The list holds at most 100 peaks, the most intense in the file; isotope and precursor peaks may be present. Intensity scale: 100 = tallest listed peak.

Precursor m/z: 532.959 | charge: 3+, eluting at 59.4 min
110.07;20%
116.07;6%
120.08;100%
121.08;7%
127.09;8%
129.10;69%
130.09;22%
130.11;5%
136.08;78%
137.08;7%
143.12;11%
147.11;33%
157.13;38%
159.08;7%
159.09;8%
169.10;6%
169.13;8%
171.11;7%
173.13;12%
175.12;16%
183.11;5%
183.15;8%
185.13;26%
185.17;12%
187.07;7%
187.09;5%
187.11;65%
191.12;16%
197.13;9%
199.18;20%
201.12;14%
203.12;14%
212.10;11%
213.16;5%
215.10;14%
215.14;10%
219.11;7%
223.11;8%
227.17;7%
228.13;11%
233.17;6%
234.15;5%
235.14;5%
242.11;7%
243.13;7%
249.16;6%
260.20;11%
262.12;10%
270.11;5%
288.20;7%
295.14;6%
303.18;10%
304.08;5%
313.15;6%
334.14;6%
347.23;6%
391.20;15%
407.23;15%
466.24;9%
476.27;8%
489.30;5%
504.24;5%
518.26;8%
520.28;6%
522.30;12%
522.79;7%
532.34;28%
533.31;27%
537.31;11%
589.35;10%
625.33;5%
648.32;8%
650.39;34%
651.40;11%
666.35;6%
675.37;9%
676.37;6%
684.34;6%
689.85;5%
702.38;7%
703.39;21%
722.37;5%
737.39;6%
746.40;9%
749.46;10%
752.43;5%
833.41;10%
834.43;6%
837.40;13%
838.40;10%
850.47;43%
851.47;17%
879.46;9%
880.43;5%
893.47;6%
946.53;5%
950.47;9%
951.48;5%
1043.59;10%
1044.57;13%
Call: IATSYPNTVLNYLK (very strong, 99%)
Mods: none
Matched intensity: 33%
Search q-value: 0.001
Precursor neutral mass: 1595.855 Da
Residues the ladder does not order: I1-A2, T3-T8, N11-Y12
Matched peaks: y1-H2O 129.10, y1-NH3 130.09, y1-H2O 13C 130.11, Y immonium 136.08, Y immonium 13C 137.08, y1 147.11, a2 157.13, b2 185.13, y2 260.20, internal-PNT-H2O 295.14, internal-PNT 313.15, internal-LNY 391.20, b5-H2O 518.26, y4-NH3 520.28, y9-H2O 2+ 522.30, y9-NH3 2+ 522.79, y4 537.31, y5 650.39, y5 13C 651.40, y6 749.46, y8-H2O 946.53, y9-H2O 1043.59, y9-NH3 1044.57

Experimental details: Taxon: Maribacter sp. MAR_2009_72. Sample conditions: strain: MAR_2009_72 (DSM 29384); material: cells; medium: HaHa_100V with 0.3 g/L casamino acids; treatment: galactose; dose: 2 g/L; time: harvest at OD600 0.25. The protease here was trypsin. Precursors were fragmented using HCD; instrument: Q Exactive HF.